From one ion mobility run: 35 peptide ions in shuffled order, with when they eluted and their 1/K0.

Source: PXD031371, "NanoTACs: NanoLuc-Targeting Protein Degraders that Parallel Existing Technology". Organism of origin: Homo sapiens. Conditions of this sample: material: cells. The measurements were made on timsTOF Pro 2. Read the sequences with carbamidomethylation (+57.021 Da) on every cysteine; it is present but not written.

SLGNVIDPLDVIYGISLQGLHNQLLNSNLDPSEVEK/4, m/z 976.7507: 118.0 min, 1/K0 1.087
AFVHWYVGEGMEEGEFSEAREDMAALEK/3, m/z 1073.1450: 99.8 min, 1/K0 1.107
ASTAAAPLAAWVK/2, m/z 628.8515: 78.5 min, 1/K0 0.913
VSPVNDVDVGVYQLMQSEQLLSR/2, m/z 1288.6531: 109.9 min, 1/K0 1.315
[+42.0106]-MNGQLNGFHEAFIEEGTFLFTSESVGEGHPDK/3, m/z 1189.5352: 110.1 min, 1/K0 1.307
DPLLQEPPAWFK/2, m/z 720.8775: 97.1 min, 1/K0 0.973
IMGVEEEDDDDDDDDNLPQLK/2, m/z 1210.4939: 85.2 min, 1/K0 1.208
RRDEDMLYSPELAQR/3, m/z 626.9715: 57.3 min, 1/K0 0.850
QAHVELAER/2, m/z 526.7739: 14.9 min, 1/K0 0.859
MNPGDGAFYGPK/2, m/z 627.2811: 54.4 min, 1/K0 0.918
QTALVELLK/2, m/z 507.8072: 78.1 min, 1/K0 0.841
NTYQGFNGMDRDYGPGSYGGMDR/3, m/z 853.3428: 72.6 min, 1/K0 0.913
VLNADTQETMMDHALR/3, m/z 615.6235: 65.9 min, 1/K0 0.886
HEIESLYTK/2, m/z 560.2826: 39.8 min, 1/K0 0.867
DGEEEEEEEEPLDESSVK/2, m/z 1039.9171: 60.3 min, 1/K0 1.120
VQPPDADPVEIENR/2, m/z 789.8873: 62.1 min, 1/K0 0.980
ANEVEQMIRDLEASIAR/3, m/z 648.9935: 111.1 min, 1/K0 0.881
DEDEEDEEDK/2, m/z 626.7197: 12.1 min, 1/K0 0.868
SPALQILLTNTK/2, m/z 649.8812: 83.3 min, 1/K0 0.959
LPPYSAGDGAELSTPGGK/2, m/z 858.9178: 64.0 min, 1/K0 1.046
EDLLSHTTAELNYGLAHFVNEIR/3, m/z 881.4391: 110.1 min, 1/K0 0.970
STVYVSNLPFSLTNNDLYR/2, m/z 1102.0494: 101.3 min, 1/K0 1.208
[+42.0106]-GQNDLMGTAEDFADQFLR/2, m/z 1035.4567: 118.1 min, 1/K0 1.201
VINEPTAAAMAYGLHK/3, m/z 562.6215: 68.3 min, 1/K0 0.875
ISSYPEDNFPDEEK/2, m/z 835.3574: 62.3 min, 1/K0 1.023
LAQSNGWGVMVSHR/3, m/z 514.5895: 52.0 min, 1/K0 0.816
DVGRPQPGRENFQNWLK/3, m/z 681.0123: 68.0 min, 1/K0 0.839
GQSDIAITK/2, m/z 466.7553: 35.9 min, 1/K0 0.776
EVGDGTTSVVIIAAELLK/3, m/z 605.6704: 112.6 min, 1/K0 0.906
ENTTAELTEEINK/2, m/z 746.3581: 60.0 min, 1/K0 0.961
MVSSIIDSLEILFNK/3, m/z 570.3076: 116.3 min, 1/K0 0.875
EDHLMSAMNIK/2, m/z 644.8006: 57.7 min, 1/K0 0.930
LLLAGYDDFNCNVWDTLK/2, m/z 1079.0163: 107.4 min, 1/K0 1.196
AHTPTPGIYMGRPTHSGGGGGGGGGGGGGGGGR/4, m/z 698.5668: 38.1 min, 1/K0 0.970
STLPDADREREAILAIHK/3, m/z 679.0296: 64.2 min, 1/K0 0.919